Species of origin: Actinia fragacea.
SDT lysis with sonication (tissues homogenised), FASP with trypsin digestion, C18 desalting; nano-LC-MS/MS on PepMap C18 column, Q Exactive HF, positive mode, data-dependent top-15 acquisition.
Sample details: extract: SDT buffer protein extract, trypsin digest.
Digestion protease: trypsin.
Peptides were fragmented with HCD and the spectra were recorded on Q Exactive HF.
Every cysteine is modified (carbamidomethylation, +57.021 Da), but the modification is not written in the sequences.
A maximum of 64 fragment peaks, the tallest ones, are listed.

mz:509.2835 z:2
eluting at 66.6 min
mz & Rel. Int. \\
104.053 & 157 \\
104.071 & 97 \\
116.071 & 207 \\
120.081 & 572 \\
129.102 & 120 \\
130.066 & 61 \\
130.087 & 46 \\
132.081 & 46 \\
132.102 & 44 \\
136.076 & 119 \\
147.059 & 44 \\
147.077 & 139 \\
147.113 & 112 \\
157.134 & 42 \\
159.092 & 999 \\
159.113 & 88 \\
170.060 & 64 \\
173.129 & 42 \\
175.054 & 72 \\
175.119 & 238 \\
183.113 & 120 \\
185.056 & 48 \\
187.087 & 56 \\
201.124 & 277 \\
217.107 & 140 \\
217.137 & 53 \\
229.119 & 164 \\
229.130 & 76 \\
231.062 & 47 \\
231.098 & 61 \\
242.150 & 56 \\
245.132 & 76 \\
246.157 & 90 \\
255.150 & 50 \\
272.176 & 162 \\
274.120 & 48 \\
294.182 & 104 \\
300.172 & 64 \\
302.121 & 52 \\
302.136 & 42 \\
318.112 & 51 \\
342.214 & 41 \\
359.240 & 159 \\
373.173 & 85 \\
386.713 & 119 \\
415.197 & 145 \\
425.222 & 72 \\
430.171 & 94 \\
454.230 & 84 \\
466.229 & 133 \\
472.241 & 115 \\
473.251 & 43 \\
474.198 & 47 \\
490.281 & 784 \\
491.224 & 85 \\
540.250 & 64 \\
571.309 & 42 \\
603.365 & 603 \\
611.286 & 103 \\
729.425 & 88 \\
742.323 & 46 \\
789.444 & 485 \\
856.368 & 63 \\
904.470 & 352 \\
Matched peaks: 175.119: y1 | 246.157: y2 | 359.240: y3 | 490.281: y4 | 603.365: y5 | 789.444: y6 | 904.470: y7 | 229.119: b2 | 415.197: b3 | 229.130: y2-17 | 342.214: y3-17 | 473.251: y4-17 | 386.713: y6-17(2+) | 201.124: a2 | 217.137: int. LM-28 | 245.132: int. LM | 272.176: int. WL-28 | 300.172: int. WL | 104.053: immonium M | 159.092: immonium W
Peptide matches: {"LDWLMIAR": "very high"}
Formula: C47H76N12O11S
Monoisotopic mass: 1016.5477 Da
Error: +4.6 ppm
Share of listed intensity explained: 57%
Cleavages seen: 7 of 7
Source protein: SPARC-like (LOC116297971, A0A6P8IBH4)
Specificity: one end was not made by the enzyme